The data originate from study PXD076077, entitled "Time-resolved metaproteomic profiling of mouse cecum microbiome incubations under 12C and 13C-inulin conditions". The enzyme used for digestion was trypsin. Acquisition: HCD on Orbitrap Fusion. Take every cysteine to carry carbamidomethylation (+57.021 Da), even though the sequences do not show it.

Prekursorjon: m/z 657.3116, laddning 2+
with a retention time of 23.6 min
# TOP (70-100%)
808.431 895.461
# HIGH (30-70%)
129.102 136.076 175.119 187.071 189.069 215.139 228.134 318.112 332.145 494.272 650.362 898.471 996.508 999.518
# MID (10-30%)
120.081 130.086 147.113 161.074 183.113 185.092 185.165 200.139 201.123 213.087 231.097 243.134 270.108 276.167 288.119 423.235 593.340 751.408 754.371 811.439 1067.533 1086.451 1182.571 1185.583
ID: MGETSGTGVAFTR
Match confidence: near certain, 99%
Other contenders: nothing close
Modified residues: none
Monoisotopic mass: 1312.6082 Da
Measured neutral mass: 1312.609 Da
Termini: one end was not made by the enzyme
Fragment matches: 120.081 -> imm F; 161.074 -> a2+; 175.119 -> y1+; 187.071 -> internal GE; 189.069 -> b2+; 213.087 -> internal ET-H2O; 228.134 -> internal GVA; 231.097 -> internal ET; 270.108 -> internal GET-H2O; 276.167 -> y2+; 288.119 -> internal GET; 318.112 -> b3+; 423.235 -> y3+; 494.272 -> y4+; 593.340 -> y5+; 650.362 -> y6+; 751.408 -> y7+; 808.431 -> y8+; 895.461 -> y9+; 996.508 -> y10+; 1182.571 -> y12+